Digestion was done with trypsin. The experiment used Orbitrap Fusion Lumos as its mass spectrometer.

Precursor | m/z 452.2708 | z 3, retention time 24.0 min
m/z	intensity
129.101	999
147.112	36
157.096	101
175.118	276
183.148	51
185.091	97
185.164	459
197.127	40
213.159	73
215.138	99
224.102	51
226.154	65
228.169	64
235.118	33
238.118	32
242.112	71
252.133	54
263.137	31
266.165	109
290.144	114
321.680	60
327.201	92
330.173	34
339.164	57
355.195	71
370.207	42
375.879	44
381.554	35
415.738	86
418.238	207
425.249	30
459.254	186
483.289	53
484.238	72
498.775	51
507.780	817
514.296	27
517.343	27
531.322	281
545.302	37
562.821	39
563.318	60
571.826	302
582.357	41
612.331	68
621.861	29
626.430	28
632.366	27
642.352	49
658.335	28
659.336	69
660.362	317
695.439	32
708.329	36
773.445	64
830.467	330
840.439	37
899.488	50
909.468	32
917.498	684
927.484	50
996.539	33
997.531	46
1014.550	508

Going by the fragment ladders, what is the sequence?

Precursor record: m/z 452.2708 | charge 3+ | neutral mass 1353.791 Da.

The y ladder begins at 19.018 (water plus a proton) and is read from the C-terminus:
y1 175.118: +156.100 = R
y2 290.144: +115.026 = D
y3 418.238: +128.094 = K
y4 531.322: +113.084 = L/I
y5 660.362: +129.040 = E
y6 773.445: +113.083 = L/I
y7 830.467: +57.022 = G
y8 917.498: +87.031 = S
y9 1014.550: +97.052 = P
From the final y ion to the whole peptide (MH+): 340.25 = a stretch that the mass alone does not identify

b ions: N-terminus first, starting mass one proton (1.007):
b2 213.159: +212.152 = a gap that fits L/I + V (order open)
b? 582.357: +369.198 = a stretch that the mass alone does not identify
b? 695.439: +113.082 = L/I

b 213.159 plus y 1014.550 differs from the neutral mass plus two protons by 128.10 = K

Partial sequence: <gap 212.152>KPSGLELKDR. I and L are not distinguished.

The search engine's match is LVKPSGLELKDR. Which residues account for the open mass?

- LV: calculated 212.152, observed 212.152
The peptide's calculated mass is 1353.798 Da.

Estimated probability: 99%
Ions assigned: {"157.096": "internal PS-CO", "175.118": "y1+", "185.091": "internal PS", "185.164": "a2+", "213.159": "b2+", "224.102": "internal PSG-H2O", "226.154": "internal KP", "228.169": "internal VK", "242.112": "internal PSG", "266.165": "y4++", "290.144": "y2+", "321.680": "y5-H2O++", "355.195": "internal PSGL", "370.207": "internal KPSG", "381.554": "y10+++", "415.738": "y7++", "418.238": "y3+", "459.254": "y8++", "484.238": "internal PSGLE", "498.775": "y9-H2O++", "507.780": "y9++", "514.296": "y4-NH3+", "531.322": "y4+", "562.821": "y10-H2O++", "563.318": "y10-NH3++", "571.826": "y10++", "582.357": "b6+", "642.352": "y5-H2O+", "660.362": "y5+", "695.439": "b7+", "773.445": "y6+", "830.467": "y7+", "899.488": "y8-H2O+", "917.498": "y8+", "996.539": "y9-H2O+", "997.531": "y9-NH3+", "1014.550": "y9+"}